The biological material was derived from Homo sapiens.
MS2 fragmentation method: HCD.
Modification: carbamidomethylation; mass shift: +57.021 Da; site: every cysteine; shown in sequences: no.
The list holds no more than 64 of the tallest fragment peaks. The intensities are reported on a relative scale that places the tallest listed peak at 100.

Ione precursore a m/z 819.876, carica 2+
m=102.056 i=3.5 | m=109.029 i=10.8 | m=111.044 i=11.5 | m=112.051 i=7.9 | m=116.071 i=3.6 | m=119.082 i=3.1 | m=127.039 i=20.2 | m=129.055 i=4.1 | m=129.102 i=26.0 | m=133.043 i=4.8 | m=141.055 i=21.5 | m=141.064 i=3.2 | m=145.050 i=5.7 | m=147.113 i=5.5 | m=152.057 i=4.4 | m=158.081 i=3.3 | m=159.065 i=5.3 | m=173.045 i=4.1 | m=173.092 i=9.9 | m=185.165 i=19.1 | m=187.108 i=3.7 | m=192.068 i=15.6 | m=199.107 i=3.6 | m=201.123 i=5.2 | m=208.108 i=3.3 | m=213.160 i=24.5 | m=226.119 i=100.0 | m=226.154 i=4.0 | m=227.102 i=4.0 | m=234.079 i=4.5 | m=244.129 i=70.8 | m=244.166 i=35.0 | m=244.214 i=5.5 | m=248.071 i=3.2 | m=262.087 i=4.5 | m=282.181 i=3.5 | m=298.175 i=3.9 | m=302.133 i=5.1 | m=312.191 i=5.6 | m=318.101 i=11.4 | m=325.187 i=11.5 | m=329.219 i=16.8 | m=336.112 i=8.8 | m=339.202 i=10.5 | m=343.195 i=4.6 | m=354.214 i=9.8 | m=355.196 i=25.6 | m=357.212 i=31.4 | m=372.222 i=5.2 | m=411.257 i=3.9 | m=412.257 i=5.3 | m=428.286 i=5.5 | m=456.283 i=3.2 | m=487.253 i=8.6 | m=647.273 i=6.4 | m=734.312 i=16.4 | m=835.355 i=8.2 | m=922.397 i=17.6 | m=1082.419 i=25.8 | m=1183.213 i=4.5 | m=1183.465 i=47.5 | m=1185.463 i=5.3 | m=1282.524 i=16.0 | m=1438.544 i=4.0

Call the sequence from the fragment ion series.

The precursor appears at m/z 819.876 with charge 2+; its neutral mass is 1637.737 Da.

Reading from the C-terminal end, the y series starts at water plus a proton (19.018):
y1 147.113: +128.095 = K
y2 244.166: +97.053 = P
y3 372.222: +128.056 = Q
y4 487.253: +115.031 = D
y5 647.273: +160.020 = C(+57.02)
y6 734.312: +87.039 = S
y7 835.355: +101.043 = T
y8 922.397: +87.042 = S
y9 1082.419: +160.022 = C(+57.02)
y10 1183.465: +101.046 = T
y11 1282.524: +99.059 = V
Between the last y ion and the whole peptide (MH+): 356.22 = a gap of unknown composition

b series, N-terminal end first, starting from the mass of a proton (1.007):
b ion 244.129: +243.122 = a gap that could be D + K, or R + S
b ion 357.212: +113.083 = L/I
b ion 456.283: +99.071 = V

The steps fix [243.122]LVTCSTSCDQPK, where a mass stands for residues that they leave open. Each L may be isoleucine.

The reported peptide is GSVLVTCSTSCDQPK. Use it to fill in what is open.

Gap 243.122 -> GSV (243.122)
Total: 1637.739 Da calculated, 1637.737 Da from the precursor.

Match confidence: very strong
Assigned peaks: 226.119 (b3-H2O) | 244.129 (b3) | 1183.465 (y10) | 244.166 (y2) | 357.212 (b4) | 129.102 (y1-H2O) | 1082.419 (y9) | 355.196 (y3-NH3) | 213.160 (int. VL) | 185.165 (int. VL-CO) | 922.397 (y8) | 329.219 (a4) | 734.312 (y6) | 1282.524 (y11) | 339.202 (b4-H2O) | 354.214 (y3-H2O) | 487.253 (y4) | 835.355 (y7) | 647.273 (y5) | 147.113 (y1) | 428.286 (a5) | 201.123 (int. VT) | 372.222 (y3) | 133.043 (imm(C(cam))) | 262.087 (int. TC) | 226.154 (y2-H2O) | 187.108 (int. SV) | 456.283 (b5) | 248.071 (int. CS)